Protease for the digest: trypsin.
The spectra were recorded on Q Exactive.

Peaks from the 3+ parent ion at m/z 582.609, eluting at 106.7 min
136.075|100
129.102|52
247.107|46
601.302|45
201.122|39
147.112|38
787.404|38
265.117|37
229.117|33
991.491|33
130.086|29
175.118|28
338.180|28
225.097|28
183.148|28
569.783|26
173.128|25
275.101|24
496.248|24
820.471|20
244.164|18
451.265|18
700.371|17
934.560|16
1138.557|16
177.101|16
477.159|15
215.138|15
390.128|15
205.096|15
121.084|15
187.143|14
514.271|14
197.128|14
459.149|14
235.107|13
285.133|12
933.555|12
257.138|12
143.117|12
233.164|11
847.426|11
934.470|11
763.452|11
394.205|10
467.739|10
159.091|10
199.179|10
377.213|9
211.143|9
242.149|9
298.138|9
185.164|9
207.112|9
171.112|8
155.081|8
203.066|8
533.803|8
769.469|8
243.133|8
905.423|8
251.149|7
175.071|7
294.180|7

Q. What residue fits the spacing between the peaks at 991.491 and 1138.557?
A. Gap: 147.066 | Match: phenylalanine (F) | Residue mass: 147.068

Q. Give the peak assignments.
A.
175.118: y(1) +R
377.213: y(3) +TT
514.271: y(4) +H
601.302: y(5) +S
700.371: y(6) +V
787.404: y(7) +S
394.205: y(7)++
934.470: y(8) +F
467.739: y(8)++
991.491: y(9) +G
496.248: y(9)++
1138.557: y(10) +F
569.783: y(10)++
275.101: b(2)-H2O
390.128: b(3)-H2O
477.159: b(4)-H2O
265.117: a(2)
136.075: immonium Y

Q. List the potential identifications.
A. EYDSIFGFSVSHTTR, probability 99%